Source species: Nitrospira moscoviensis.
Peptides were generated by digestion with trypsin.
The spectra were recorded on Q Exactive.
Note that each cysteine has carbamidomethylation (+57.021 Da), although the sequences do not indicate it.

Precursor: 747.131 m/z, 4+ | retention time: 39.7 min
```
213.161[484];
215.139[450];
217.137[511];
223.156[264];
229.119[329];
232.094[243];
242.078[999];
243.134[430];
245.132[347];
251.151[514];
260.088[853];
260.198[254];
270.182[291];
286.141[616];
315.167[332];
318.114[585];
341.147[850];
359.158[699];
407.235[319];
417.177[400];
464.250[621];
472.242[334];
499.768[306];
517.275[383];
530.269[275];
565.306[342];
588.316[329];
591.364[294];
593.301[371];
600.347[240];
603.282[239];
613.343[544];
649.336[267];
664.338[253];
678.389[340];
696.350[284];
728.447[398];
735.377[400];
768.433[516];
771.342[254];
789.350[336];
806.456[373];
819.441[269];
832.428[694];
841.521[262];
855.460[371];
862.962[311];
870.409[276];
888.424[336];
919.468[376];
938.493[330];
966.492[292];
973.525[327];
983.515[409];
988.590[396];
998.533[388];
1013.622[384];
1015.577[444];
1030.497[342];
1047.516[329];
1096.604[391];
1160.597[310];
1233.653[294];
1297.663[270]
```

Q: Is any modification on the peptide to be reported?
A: Yes, it carries oxidation on M27.

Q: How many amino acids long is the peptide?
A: 29 amino acid residues.

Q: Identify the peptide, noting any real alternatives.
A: DGSVIMGEVIEMSGGLLHIQSPAAADM(+15.99)IK 90%

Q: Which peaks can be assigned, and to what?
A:
m/z 260.198: y(2)
m/z 407.235: y(3)
m/z 593.301: y(5)
m/z 664.338: y(6)
m/z 735.377: y(7)
m/z 832.428: y(8)
m/z 919.468: y(9)
m/z 1047.516: y(10)
m/z 1160.597: y(11)
m/z 1297.663: y(12)
m/z 649.336: y(12)++
m/z 819.441: y(16)++
m/z 862.962: y(17)++
m/z 938.493: y(27)+++
m/z 260.088: b(3)
m/z 359.158: b(4)
m/z 472.242: b(5)
m/z 603.282: b(6)
m/z 789.350: b(8)
m/z 888.424: b(9)
m/z 768.433: y(8)-CH4SO
m/z 855.460: y(9)-CH4SO
m/z 983.515: y(10)-CH4SO
m/z 1030.497: y(10)-NH3
m/z 1096.604: y(11)-CH4SO
m/z 242.078: b(3)-H2O
m/z 341.147: b(4)-H2O
m/z 771.342: b(8)-H2O
m/z 870.409: b(9)-H2O
m/z 232.094: a(3)
m/z 213.161: internal VI
m/z 215.139: internal IE-CO
m/z 217.137: internal IM-CO
m/z 223.156: internal LH-CO
m/z 229.119: internal EV
m/z 243.134: internal IE
m/z 245.132: internal IM
m/z 251.151: internal LH
m/z 286.141: internal GEV
m/z 315.167: internal SGGL
m/z 318.114: internal MGE